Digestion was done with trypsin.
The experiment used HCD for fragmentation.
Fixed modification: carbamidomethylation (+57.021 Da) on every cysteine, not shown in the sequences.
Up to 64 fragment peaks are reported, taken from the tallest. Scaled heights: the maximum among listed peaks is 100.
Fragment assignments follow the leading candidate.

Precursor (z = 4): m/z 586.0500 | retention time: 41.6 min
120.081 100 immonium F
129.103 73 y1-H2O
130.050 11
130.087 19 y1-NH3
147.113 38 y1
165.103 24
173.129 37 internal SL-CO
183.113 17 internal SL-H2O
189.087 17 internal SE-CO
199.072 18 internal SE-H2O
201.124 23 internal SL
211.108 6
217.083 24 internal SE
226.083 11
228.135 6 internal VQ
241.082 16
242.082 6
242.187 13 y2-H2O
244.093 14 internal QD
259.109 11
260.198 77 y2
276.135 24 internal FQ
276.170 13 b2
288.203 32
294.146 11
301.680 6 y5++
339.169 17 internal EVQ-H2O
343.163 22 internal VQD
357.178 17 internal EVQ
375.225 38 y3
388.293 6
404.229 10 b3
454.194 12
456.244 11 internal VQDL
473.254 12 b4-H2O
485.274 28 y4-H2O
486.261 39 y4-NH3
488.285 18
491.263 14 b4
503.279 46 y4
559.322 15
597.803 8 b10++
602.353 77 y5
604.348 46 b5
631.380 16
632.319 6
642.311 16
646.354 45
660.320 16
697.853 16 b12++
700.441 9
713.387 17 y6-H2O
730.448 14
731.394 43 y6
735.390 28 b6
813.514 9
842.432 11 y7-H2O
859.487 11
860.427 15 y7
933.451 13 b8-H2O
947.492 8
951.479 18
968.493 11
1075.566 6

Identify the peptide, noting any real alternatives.
KFQSLMSEKDSLSEEVQDLK 0.90

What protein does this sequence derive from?
Golgin subfamily B member 1 (GOLGB1, Q14789), residues 1741 to 1760.